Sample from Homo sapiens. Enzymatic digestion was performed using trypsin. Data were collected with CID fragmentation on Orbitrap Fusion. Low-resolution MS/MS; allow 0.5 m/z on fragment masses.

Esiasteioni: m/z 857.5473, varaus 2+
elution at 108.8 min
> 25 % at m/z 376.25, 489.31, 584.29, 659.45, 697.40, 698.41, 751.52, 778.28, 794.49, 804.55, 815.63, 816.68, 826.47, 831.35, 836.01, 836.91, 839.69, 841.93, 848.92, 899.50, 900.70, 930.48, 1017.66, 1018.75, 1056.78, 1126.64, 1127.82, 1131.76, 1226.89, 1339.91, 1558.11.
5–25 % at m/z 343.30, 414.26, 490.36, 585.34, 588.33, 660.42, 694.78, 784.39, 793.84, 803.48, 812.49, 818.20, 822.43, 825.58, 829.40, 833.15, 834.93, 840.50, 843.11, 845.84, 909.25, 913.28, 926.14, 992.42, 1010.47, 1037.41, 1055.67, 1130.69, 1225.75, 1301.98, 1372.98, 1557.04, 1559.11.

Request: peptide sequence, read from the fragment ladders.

The precursor at m/z 857.5473, charge 2+, has a neutral mass of 1713.080 Da.

y ladder, starting at 19.018 for water plus a proton, read from the C-terminus:
y1 376.25: +357.23 = K(+229.16)
y2 489.31: +113.06 = L/I
y3 588.33: +99.02 = V
y4 659.45: +71.12 = A
y ion 815.63: +156.18 = possibly R, or G + V (order not shown)
y ion 930.48: +114.85 = D
y ion 1017.66: +87.18 = S
y ion 1130.69: +113.03 = L/I
Taking the last y ion from MH+ leaves 583.40 = an unresolved gap

The b series goes from the N-terminus, and its starting value is a proton (1.007):
b1 343.30: +342.29 = L/I with the terminal +229.16
b2 414.26: +70.96 = A
b ion 584.29: +170.03 = possibly A + V, or G + L/I (order not shown)
b ion 697.40: +113.11 = L/I
b ion 784.39: +86.99 = S
b ion 899.50: +115.11 = D
b ion 1055.67: +156.17 = possibly R, or G + V (order not shown)
b ion 1126.64: +70.97 = A
b ion 1225.75: +99.11 = V
MH+ - H2O - last b ion: 470.33 = possibly K(+229.16) + L/I (order not shown)

These singly charged ions give only part of the sequence: (tmt)-LA[170.03]LSD[156.17]AVLK(tmt). Mass does not tell L from I, so L stands for either.

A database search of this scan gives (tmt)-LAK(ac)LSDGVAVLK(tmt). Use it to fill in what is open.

K(ac) weighs 170.106, for the gap of 170.03.
GV weighs 156.090, for the gap of 156.17.
Total: 1713.081 Da calculated, 1713.080 Da from the precursor.

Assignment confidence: 99%
Peak annotations: {"376.25": "y1", "489.31": "y2", "588.33": "y3", "659.45": "y4", "815.63": "y6", "930.48": "y7", "1017.66": "y8", "1130.69": "y9", "343.30": "b1", "414.26": "b2", "584.29": "b3", "697.40": "b4", "784.39": "b5", "899.50": "b6", "1055.67": "b8", "1126.64": "b9", "1225.75": "b10", "490.36": "y2 isotope", "585.34": "b3 isotope", "660.42": "y4 isotope", "1127.82": "b9 isotope"}